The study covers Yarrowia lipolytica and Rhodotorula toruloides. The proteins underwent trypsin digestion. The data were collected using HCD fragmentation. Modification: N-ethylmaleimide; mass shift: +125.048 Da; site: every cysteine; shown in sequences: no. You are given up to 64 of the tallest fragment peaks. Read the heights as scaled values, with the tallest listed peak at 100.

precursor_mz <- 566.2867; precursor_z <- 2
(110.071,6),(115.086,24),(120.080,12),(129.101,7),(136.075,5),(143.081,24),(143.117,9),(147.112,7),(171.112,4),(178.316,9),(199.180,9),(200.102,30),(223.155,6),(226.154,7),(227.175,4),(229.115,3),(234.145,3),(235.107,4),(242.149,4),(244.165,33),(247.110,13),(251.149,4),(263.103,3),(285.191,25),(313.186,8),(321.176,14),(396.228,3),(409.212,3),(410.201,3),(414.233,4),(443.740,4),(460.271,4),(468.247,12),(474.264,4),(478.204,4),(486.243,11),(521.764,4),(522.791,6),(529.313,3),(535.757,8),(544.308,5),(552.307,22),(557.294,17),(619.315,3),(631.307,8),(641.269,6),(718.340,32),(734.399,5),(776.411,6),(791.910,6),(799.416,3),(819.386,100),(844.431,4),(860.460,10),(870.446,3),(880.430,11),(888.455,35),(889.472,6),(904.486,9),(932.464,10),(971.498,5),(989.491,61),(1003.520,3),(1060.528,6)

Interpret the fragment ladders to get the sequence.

Taking the precursor at m/z 566.2867 with its charge of 2+, we get a neutral mass of 1130.559 Da.

y ions: C-terminus first, starting mass water plus a proton (19.018):
y1 147.112: +128.094 = K
y2 234.145: +87.033 = S
y3 321.176: +87.031 = S
y4 468.247: +147.071 = F
y5 631.307: +163.060 = Y
y6 718.340: +87.033 = S
y7 819.386: +101.046 = T
y8 932.464: +113.078 = L/I
y9 989.491: +57.027 = G
y10 1060.528: +71.037 = A
Subtract the last y ion from the whole peptide (MH+): 71.04 = A

b series | from N-terminus | start H+ (1.007):
b2 143.081: +142.074 = tentatively A + A
b3 200.102: +57.021 = G
b4 313.186: +113.084 = L/I
b5 414.233: +101.047 = T

The match is AAGLTSYFSSK (calculated mass 1130.561 Da). These steps cannot tell L from I.

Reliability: confident, 99%
Fragment assignments: 115.086: a2, 120.080: immonium F, 129.101: y1-H2O, 136.075: immonium Y, 143.081: b2, 143.117: int. GL-CO, 147.112: y1, 171.112: int. GL, 200.102: b3, 234.145: y2, 235.107: int. FS, 242.149: int. AGL, 285.191: a4, 313.186: b4, 321.176: y3, 396.228: b5-H2O, 410.201: y7^2, 414.233: b5, 468.247: y4, 486.243: y9-H2O^2, 521.764: y10-H2O^2, 631.307: y5, 718.340: y6, 819.386: y7, 932.464: y8, 989.491: y9, 1060.528: y10